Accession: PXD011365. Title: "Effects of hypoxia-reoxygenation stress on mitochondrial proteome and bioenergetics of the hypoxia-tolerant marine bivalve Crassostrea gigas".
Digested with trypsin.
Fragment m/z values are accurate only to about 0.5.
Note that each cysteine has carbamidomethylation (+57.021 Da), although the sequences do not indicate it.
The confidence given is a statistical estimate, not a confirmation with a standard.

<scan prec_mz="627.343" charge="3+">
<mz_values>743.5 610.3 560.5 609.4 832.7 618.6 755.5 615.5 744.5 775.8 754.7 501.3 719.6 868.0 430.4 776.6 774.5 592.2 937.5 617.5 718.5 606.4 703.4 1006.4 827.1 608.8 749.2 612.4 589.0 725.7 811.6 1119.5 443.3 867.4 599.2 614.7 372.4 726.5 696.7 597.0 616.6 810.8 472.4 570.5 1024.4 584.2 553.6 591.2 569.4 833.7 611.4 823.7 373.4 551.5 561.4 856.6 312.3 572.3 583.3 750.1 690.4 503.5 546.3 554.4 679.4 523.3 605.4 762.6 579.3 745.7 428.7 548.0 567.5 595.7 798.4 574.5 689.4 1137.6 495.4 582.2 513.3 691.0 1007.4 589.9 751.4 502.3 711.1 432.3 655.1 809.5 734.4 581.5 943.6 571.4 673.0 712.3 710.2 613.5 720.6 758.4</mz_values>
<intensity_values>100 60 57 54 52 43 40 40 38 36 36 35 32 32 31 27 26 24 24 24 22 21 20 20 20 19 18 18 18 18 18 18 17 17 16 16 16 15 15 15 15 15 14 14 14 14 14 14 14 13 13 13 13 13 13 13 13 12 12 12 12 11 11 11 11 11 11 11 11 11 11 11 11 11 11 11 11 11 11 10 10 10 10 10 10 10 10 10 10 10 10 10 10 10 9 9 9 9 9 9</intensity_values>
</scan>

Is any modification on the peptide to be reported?
Negative.

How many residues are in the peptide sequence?
It contains 17 residues.

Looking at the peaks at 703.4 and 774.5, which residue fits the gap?
Here the gap is 71.1, a match for alanine (A) with its residue mass of 71.0.

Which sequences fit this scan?
DTLIEMAYSLIEAGLIK (very strong)

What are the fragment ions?
743.5: y7
560.5: b10-H2O(2+)
832.7: y15(2+)
744.5: y7 M+1
775.8: y14(2+)
754.7: b14(2+)
501.3: y5
719.6: y13(2+)
430.4: y4
774.5: b7
937.5: b8
703.4: b6
612.4: y6-H2O
443.3: b4
472.4: y9(2+)
569.4: b10(2+)
373.4: y3
856.6: y8
572.3: b5
690.4: b12(2+)
1137.6: b10
502.3: y5 M+1
655.1: y12(2+)
943.6: y9
613.5: y6-H2O M+1

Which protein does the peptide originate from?
EF-hand domain-containing protein (A0A8W8IG65), residues 553 to 569 (not unique: other genes encoding it, 3).

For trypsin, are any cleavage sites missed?
The peptide contains none.

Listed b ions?
b4, b5, b6, b7, b8, b10, b12 and b14.